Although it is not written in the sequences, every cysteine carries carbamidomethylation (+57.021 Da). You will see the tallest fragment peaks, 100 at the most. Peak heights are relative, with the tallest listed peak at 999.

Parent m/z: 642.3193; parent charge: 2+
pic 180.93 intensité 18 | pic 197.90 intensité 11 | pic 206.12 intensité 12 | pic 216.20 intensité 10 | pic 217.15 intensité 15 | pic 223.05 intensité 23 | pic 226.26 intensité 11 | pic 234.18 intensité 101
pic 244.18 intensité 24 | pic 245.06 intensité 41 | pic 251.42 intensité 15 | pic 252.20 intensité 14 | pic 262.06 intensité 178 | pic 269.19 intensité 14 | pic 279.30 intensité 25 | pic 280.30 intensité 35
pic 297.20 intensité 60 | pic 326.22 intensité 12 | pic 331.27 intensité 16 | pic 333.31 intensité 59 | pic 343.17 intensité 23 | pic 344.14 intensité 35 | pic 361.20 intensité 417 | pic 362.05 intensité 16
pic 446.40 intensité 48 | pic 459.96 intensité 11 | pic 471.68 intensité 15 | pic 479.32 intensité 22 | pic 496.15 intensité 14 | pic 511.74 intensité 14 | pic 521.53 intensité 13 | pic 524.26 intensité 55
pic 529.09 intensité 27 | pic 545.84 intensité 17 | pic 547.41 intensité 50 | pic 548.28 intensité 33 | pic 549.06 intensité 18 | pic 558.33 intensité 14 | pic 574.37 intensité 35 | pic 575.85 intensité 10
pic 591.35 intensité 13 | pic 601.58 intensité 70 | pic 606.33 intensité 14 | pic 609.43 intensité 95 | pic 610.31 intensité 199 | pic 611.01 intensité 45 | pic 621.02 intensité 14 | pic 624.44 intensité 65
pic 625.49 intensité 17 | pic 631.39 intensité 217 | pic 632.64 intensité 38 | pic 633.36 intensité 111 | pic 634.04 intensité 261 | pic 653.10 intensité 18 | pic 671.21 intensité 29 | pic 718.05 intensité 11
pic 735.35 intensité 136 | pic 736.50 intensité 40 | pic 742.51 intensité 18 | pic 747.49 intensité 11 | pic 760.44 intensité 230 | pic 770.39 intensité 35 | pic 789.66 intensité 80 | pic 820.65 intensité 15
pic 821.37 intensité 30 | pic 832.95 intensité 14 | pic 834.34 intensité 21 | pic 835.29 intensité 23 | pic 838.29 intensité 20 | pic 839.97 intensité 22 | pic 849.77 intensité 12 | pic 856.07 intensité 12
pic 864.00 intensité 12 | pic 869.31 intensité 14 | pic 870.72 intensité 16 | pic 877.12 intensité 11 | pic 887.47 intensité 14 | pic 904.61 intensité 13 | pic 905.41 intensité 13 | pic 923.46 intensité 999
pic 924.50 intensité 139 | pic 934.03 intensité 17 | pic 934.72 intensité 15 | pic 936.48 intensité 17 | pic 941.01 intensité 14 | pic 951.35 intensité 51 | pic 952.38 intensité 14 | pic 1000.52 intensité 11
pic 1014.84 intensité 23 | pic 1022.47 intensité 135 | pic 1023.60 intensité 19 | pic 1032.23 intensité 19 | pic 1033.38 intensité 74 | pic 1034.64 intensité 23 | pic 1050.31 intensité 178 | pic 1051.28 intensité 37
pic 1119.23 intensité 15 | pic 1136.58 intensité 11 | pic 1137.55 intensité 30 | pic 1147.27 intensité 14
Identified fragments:
- 234.18: y2
- 446.40: y4
- 574.37: y5
- 631.39: y6
- 760.44: y7
- 923.46: y8
- 1022.47: y9
- 262.06: b2
- 361.20: b3
- 524.26: b4
- 838.29: b7
- 951.35: b8
- 1137.55: b10
- 244.18: b2-H2O
- 245.06: b2-NH3
- 343.17: b3-H2O
- 344.14: b3-NH3
- 821.37: b7-NH3
- 1033.38: b9-NH3
- 633.36: p-H2O(2+)
- 362.05: b3 M+1
- 924.50: y8 M+1
- 952.38: b8 M+1
- 1023.60: y9 M+1
Ranked matches:
1) M(ox)NVYEGQLVSK	near certain
Theoretical neutral mass: 1282.6227 Da | Precursor mass error: +1.0 ppm | Share of listed intensity explained: 56% | Bond coverage: 9 of 10 | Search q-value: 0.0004 | Taxon: Acetobacterium wieringae | Precursor neutral mass: 1282.624 Da | Order not shown by the fragments: M1-N2

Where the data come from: Species in the dataset: Acetobacterium wieringae and Anaerotignum neopropionicum DSM 3847. Experimental condition: strain: Acetobacterium wieringae strain JM + Anaerotignum neopropionicum DSM 3847; material: cell pellet; treatment: carbon monoxide with 20 mM acetate; medium: basal medium with 1 mM formate, 0.1 g/L yeast extract, 20 mM acetate, CO/N2/CO2 (50:30:20) headspace; time: day 15; extract: SDS lysate, in-gel trypsin digest; fraction: gel slice 1. The peptides result from digestion with trypsin. Measured on LTQ Orbitrap (CID). The fragment scans are low resolution (about ±0.5 m/z).